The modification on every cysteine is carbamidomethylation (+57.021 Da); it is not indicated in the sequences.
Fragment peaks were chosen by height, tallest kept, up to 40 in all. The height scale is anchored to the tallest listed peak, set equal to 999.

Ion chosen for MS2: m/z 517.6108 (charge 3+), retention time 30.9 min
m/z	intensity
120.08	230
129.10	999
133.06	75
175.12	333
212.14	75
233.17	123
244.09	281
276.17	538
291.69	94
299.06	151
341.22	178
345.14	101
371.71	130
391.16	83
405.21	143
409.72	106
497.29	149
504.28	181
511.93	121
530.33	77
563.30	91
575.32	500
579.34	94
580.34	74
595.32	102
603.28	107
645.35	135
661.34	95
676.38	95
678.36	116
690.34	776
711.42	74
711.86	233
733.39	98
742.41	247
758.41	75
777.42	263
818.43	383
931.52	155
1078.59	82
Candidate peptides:
  KTDQFLKDAVETR, 0.99
Mass error: +0.4 ppm; Explained intensity: 59%; Precursor neutral mass: 1549.811 Da
Annotated peaks:
120.08	230	imm(F)
129.10	999	n/a
133.06	75	n/a
175.12	333	y1
212.14	75	b2-H2O
233.17	123	n/a
244.09	281	int DQ
276.17	538	y2
291.69	94	n/a
299.06	151	n/a
341.22	178	n/a
345.14	101	int TDQ
371.71	130	n/a
391.16	83	int DQF
405.21	143	y3
409.72	106	y7 2+
497.29	149	n/a
504.28	181	y4
511.93	121	prec-NH3 3+
530.33	77	n/a
563.30	91	n/a
575.32	500	y5
579.34	94	n/a
580.34	74	n/a
595.32	102	y10-NH3 2+
603.28	107	b5-NH3
645.35	135	n/a
661.34	95	y11 2+
676.38	95	n/a
678.36	116	n/a
690.34	776	y6
711.42	74	n/a
711.86	233	y12 2+
733.39	98	b6
742.41	247	n/a
758.41	75	n/a
777.42	263	n/a
818.43	383	y7
931.52	155	y8
1078.59	82	y9

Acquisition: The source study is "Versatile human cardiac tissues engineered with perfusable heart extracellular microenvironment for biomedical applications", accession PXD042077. The sample was prepared from Sus scrofa domesticus. Recorded for this sample: material: decellularized heart extracellular matrix hydrogel. The digest was prepared with trypsin. The instrument was Q Exactive HF, and the fragmentation method was HCD.